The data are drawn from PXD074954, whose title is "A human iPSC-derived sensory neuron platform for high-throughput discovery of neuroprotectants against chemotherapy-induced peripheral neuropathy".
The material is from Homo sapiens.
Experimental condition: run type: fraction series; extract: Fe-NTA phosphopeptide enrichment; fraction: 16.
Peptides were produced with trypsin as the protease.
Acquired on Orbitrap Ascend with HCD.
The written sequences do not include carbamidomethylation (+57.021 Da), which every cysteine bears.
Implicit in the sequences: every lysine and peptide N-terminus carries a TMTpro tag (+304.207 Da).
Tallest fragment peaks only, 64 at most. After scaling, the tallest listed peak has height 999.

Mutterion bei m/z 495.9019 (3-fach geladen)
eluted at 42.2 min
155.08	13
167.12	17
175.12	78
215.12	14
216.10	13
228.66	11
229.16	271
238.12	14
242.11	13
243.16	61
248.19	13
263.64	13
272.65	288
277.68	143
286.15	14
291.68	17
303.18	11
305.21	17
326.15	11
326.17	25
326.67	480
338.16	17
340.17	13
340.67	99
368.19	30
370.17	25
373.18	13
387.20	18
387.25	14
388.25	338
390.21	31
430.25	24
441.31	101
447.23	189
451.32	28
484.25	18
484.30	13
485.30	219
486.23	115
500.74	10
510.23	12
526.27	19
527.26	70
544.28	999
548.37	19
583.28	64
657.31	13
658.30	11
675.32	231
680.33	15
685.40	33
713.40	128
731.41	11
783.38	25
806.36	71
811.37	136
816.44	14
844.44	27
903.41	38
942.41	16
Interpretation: T[Phospho]PPMMPGSQR (99%)
Molecular formula: C53[13C]7H102N15[15N]2O20PS2
Calculated monoisotopic mass: 1484.6842 Da
Precursor mass error: -0.2 ppm
Bonds covered: 9 of 9
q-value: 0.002
From protein: Erbin (ERBIN, Q96RT1)
Species: Homo sapiens
Residues whose order the peaks leave open: none
Marked peaks:
155.08 → int(PG)
175.12 → y1
216.10 → int(SQ)
242.11 → int(PGS)
263.64 → y5-H2O^2
272.65 → y5^2
286.15 → y2-NH3
303.18 → y2
305.21 → cleaved tag
326.15 → int(PPM)
338.16 → y6^2
370.17 → int(PGSQ)
373.18 → y3-NH3
390.21 → y3
447.23 → y4
485.30 → b2-H3PO4
486.23 → b1
500.74 → y9^2
526.27 → y5-H2O
527.26 → y5-NH3
544.28 → y5
583.28 → b2
657.31 → y6-H2O
658.30 → y6-NH3
675.32 → y6
680.33 → b3
713.40 → b4-H3PO4
783.38 → a4
806.36 → y7
811.37 → b4
844.44 → b5-H3PO4
903.41 → y8
942.41 → b5